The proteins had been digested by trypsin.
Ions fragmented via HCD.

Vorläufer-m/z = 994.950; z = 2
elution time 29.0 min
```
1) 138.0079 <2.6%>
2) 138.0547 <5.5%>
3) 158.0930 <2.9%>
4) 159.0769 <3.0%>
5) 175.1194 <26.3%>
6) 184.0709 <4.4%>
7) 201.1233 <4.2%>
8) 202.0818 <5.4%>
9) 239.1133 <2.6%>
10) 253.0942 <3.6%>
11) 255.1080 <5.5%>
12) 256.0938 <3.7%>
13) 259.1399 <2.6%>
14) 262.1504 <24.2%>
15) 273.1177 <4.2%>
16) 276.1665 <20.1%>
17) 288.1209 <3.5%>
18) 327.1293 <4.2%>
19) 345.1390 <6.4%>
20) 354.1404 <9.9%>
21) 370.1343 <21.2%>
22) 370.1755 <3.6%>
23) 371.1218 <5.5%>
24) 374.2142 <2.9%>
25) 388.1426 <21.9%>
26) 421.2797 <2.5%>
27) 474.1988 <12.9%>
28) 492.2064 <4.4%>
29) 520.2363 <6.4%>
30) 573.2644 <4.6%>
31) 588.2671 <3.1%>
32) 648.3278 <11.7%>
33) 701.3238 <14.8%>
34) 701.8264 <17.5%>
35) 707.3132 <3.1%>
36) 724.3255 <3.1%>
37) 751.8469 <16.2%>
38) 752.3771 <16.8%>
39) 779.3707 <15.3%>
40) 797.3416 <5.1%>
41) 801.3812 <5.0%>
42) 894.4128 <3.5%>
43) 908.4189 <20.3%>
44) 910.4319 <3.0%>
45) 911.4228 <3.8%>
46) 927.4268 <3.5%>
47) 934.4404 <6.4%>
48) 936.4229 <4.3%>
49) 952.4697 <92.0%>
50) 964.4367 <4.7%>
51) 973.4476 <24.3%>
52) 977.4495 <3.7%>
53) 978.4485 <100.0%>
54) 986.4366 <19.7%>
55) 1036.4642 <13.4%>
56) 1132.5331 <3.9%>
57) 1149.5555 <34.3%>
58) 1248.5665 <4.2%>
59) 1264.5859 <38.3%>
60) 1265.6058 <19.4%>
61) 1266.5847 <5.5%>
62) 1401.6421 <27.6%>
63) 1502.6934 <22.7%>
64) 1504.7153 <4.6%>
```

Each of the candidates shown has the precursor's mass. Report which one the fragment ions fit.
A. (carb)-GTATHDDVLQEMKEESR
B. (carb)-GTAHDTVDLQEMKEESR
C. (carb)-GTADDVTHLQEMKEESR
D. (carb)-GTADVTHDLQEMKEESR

D

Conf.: 0.99
Fragment annotation: 1264.5859 is y10, 1149.5555 is y9, 1401.6421 is y11, 175.1194 is y1, 262.1504 is y2, 1502.6934 is y12, 388.1426 is b4, 370.1343 is b4-H2O, 908.4189 is y7, 986.4366 is p-NH3^2, 701.8264 is y11^2 isotope, 751.8469 is y12^2, 779.3707 is y6, 701.3238 is y11^2, 1036.4642 is y8, 648.3278 is y5, 354.1404 is int THD, 520.2363 is y4, 255.1080 is b3-H2O, 202.0818 is b2, 801.3812 is y13^2, 184.0709 is b2-H2O, 936.4229 is y16-NH3^2, 201.1233 is int VT, 273.1177 is b3, 1132.5331 is y9-NH3, 253.0942 is int HD, 288.1209 is int TAD, 894.4128 is y15^2, 707.3132 is b7-H2O, 588.2671 is b6, 158.0930 is y1-NH3, 239.1133 is int TH